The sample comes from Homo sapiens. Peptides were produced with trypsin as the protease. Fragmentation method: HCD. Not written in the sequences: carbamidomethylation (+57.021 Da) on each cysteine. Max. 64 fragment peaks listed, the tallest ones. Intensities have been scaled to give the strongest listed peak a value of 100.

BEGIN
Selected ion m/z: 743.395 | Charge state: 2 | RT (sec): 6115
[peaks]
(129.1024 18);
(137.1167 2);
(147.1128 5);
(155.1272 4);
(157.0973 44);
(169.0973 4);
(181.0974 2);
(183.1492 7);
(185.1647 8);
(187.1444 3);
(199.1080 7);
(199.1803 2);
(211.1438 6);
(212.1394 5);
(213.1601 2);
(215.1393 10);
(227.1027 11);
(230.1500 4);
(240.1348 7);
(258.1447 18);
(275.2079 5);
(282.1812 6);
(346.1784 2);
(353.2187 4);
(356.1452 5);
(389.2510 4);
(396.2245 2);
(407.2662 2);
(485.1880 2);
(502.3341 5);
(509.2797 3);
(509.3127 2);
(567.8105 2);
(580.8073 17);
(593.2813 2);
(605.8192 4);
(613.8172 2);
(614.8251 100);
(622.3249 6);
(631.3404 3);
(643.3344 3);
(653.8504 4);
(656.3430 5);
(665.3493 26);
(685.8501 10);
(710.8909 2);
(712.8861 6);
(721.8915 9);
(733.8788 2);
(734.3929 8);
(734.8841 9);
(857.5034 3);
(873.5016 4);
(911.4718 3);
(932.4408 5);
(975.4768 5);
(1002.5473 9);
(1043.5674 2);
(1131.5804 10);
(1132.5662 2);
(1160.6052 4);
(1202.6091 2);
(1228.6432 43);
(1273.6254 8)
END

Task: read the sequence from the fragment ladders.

The precursor sits at m/z 743.395 with charge 2+, so the neutral mass is 1484.775 Da.

y series (read from the C-terminus; start 19.018, water plus a proton):
y1 147.1128: +128.0950 = K
y2 275.2079: +128.0951 = K
y3 389.2510: +114.0431 = N
y4 502.3341: +113.0831 = L/I
y? 873.5016: +371.1675 = residues left unassigned
y? 1002.5473: +129.0457 = E
y? 1131.5804: +129.0331 = E
y? 1228.6432: +97.0628 = P
Last y ion to MH+: 257.14 = possibly E + K, or R + T

The b-ion series, read from the N-terminus, with a start of 1.007 (one proton):
b? 157.0973: +156.0900 = possibly R, or G + V
b? 258.1447: +101.0474 = T

Partial sequence: <gap 156.0900>TPEE<gap 371.1675>LNKK. Any L could be I.

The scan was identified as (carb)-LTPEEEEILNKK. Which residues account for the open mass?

(carb)-L accounts for the 156.0900 gap (calc. 156.090).
EEI accounts for the 371.1675 gap (calc. 371.169).
The peptide's calculated mass is 1484.772 Da.

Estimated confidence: secure
What each peak is: 129.10 = a(1), 147.11 = y(1), 157.10 = b(1), 181.10 = int. TP-18, 199.11 = int. TP, 227.10 = int. PE, 230.15 = a(2), 240.13 = b(2)-18, 258.14 = b(2), 275.21 = y(2), 356.15 = int. PEE, 389.25 = y(3), 485.19 = int. PEEE, 502.33 = y(4), 605.82 = y(10)-18^2, 614.83 = y(10)^2, 656.34 = y(11)-18^2, 665.35 = y(11)^2, 734.39 = prec-18^2, 734.88 = prec-17^2, 873.50 = y(7), 1002.55 = y(8), 1131.58 = y(9), 1228.64 = y(10)